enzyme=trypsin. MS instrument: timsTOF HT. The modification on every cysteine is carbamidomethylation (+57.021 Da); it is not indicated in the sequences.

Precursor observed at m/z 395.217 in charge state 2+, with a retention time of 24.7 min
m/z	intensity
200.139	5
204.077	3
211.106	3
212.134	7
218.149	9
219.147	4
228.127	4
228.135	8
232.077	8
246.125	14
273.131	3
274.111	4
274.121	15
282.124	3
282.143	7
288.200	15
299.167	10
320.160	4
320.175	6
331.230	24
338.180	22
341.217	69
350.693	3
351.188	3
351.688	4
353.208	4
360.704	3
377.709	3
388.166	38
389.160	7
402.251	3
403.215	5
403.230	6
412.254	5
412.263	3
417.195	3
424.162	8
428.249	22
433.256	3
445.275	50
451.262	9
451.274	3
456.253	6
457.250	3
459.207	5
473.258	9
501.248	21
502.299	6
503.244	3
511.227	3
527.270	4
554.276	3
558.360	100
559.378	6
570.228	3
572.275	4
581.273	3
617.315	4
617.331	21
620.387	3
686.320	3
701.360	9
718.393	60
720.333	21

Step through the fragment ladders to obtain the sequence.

The precursor appears at m/z 395.217 with charge 2+; its neutral mass is 788.419 Da.

y ladder, starting at 19.018 for water plus a proton, read from the C-terminus:
y2 218.149: +199.131 = maybe A + K; order not shown
y3 331.230: +113.081 = L/I
y4 445.275: +114.045 = N
y5 558.360: +113.085 = L/I
y6 718.393: +160.033 = C(+57.02)
Last y -> MH+ (whole peptide): 71.03 = A

b series from the N-terminal end, starting value H+ (1.007):
b2 232.077: +231.070 = maybe A + C(+57.02); order not shown
b4 459.207: +227.130 = maybe A + R, or L/I + N, or Q + V; order not shown
b5 572.275: +113.068 = L/I
Last b ion to whole peptide (MH+, less water): 199.14 = maybe A + K; order not shown

Together the steps give ACLNL<gap 199.131>, with each open stretch written as its mass. I and L are not distinguished.

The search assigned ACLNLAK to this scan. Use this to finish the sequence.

AK accounts for the 199.131 gap (calc. 199.132).
Whole peptide: calculated 788.421 Da, measured 788.419.

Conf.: very likely
Identified fragments: y2-18 200.14; a2 204.08; y2 218.15; int LN 228.14; b2 232.08; int CL-28 246.13; int CL 274.12; y3 331.23; int LNL 341.22; y6-17^2 351.19; int CLN 388.17; int LNLA 412.25; y4-17 428.25; y4 445.28; b4 459.21; int CLNL 501.25; b5-18 554.28; y5 558.36; b5 572.28; y6-17 701.36; y6 718.39